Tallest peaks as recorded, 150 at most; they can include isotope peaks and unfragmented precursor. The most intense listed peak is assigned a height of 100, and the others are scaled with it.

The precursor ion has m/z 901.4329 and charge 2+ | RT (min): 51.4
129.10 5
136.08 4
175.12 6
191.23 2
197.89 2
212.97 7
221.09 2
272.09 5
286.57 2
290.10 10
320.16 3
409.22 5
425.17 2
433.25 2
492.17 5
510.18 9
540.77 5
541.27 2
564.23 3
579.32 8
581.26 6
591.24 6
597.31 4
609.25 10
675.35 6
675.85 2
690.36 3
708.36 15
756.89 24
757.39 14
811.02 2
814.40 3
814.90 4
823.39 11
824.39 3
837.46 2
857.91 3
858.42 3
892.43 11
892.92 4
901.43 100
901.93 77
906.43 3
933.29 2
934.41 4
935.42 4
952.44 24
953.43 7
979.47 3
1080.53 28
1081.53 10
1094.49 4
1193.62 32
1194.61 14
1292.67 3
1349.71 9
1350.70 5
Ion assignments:
136.08	imm. Y
175.12	y1
221.09	internal-YG
272.09	b3-H2O
290.10	b3
320.16	internal-YGV
409.22	y3
433.25	internal-YGVL
492.17	b5-H2O
510.18	b5
540.77	y9++
579.32	y5
581.26	a6
591.24	b6-H2O
597.31	y10++
609.25	b6
675.35	y12++
675.85	y12++ iso1
690.36	y6-H2O
708.36	y6
756.89	y13++
757.39	y13++ iso1
814.40	y14++
814.90	y14++ iso1
823.39	y7
824.39	y7 iso1
857.91	y15++
892.43	precursor-H2O++
892.92	precursor-H2O++ iso1
901.43	precursor++
901.93	precursor++ iso1
934.41	y8-H2O
935.42	y8-NH3
952.44	y8
979.47	b9
1080.53	y9
1081.53	y9 iso1
1094.49	b10
1193.62	y10
1292.67	y11
1349.71	y12
1350.70	y12 iso1
Best hit: SSDYGVLKEDEGIAYR
How sure: 0.99
Alternatives: -
Molecular formula: C78H120N20O29; Calculated mass: 1800.8530 Da; Mass error: -1.0 ppm; Share of listed intensity explained: 90%; Backbone bonds with an ion: 13 of 15; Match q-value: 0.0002; Protein's organism: Bos taurus; Neutral mass: 1800.851 Da; Specificity: one end was not made by the enzyme

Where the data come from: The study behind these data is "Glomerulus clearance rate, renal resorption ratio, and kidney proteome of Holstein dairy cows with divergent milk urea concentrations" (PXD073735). Material from Bos taurus was analysed. Conditions of this sample: strain: German Holstein; material: kidney cortex and medulla; medium: total mixed ration, 15% crude protein. Protein digestion was performed with trypsin. The mass spectrometer used for acquisition was Q Exactive HF.